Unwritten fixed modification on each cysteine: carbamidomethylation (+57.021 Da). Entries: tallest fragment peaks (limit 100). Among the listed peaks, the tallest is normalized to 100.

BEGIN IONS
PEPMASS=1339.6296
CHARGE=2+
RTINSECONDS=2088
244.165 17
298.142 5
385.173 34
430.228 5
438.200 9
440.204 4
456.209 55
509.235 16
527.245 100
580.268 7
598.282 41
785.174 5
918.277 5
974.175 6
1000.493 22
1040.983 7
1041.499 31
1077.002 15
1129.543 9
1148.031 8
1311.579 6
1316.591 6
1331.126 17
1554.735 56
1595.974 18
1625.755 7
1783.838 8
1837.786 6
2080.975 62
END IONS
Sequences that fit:
#1 [Acetyl]-AAEAAAAPAESAAPAAGEEPSKEEGEPK [35%]
#2 something unlisted [65%]
Precursor neutral mass: 2677.245 Da
Marked peaks: 244.165 is y(2) | 298.142 is int PAE | 385.173 is b(4) | 430.228 is y(4) | 438.200 is b(5)-18 | 456.209 is b(5) | 509.235 is b(6)-18 | 527.245 is b(6) | 580.268 is b(7)-18 | 598.282 is b(7) | 1000.493 is y(9) | 1040.983 is y(21)(2+) | 1129.543 is y(10) | 1331.126 is prec-17(2+) | 1554.735 is y(15) | 1625.755 is y(16) | 1783.838 is y(18) | 2080.975 is y(21)

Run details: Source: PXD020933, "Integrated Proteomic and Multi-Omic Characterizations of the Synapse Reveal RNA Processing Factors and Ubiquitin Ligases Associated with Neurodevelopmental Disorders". Species listed for the study: Homo sapiens and Mus musculus. The study maps the composition of the excitatory synapse by proteomics of postsynaptic density (PSD) preparations from human iPSC-derived induced neurons and third-trimester fetal human cortex. It also maps the interactors of the neurodevelopmental disorder proteins CUL3 and DDX3X by immunoprecipitation from adult mouse cortex, with IgG as control. Experimental condition: strain: hiPSC-derived induced neurons; material: induced neurons; time: 3 weeks; extract: postsynaptic density fraction. The sample was digested using trypsin. The instrument was Q Exactive, and the fragmentation method was HCD.